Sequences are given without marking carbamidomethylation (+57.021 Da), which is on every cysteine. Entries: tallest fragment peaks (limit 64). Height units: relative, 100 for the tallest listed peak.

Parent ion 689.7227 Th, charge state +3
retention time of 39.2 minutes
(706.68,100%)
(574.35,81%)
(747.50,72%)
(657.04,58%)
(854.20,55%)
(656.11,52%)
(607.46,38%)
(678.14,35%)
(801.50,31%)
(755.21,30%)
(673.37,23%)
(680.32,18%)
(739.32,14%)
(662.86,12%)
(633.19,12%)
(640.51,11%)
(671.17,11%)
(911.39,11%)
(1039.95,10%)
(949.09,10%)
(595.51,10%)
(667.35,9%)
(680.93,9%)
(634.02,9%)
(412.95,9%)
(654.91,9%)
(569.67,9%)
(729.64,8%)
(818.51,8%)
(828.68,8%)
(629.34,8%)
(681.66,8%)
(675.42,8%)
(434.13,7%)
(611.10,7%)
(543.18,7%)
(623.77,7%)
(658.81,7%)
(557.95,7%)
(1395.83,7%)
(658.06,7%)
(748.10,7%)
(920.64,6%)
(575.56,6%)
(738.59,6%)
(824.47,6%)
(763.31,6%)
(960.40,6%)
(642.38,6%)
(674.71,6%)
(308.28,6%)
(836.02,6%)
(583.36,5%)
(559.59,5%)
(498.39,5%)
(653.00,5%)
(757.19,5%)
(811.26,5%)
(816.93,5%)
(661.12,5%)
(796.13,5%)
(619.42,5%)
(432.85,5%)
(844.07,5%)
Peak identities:
y6 574.35
y7 673.37
y8 801.50
y12(2+) 607.46
y13(2+) 657.04
y14(2+) 706.68
y19(2+) 949.09
b6 543.18
b7 656.11
b8 755.21
b9 854.20
b10 911.39
b15(2+) 747.50
b16(2+) 796.13
b17(2+) 824.47
y11-H2O(2+) 569.67
Best candidate: GLSGDLIVVGQNIQVPGATTK
ID confidence: high
Lower-ranked matches: none in contention
Modifications: none
Molecular formula: C90H155N25O30
Share of listed intensity explained: 60%
Backbone bonds with an ion: 11 of 20
Species: Lactiplantibacillus plantarum
Measured neutral mass: 2066.146 Da
Peptide ends: one end was not made by the enzyme
Order taken from the database: G1-L2, S3-L6, Q11-I13, A18-K21

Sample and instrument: Sample from Lactiplantibacillus plantarum WCFS1. Conditions of this sample: strain: WCFS1; material: culture supernatant proteins; medium: chemically defined medium; extract: TCA precipitation, SDS-PAGE gel slices; genotype: lgt deletion mutant; fraction: gel slice 2. enzyme=trypsin. Recorded with CID fragmentation (instrument: LTQ Orbitrap). Expect fragment mass errors of up to 0.5 m/z.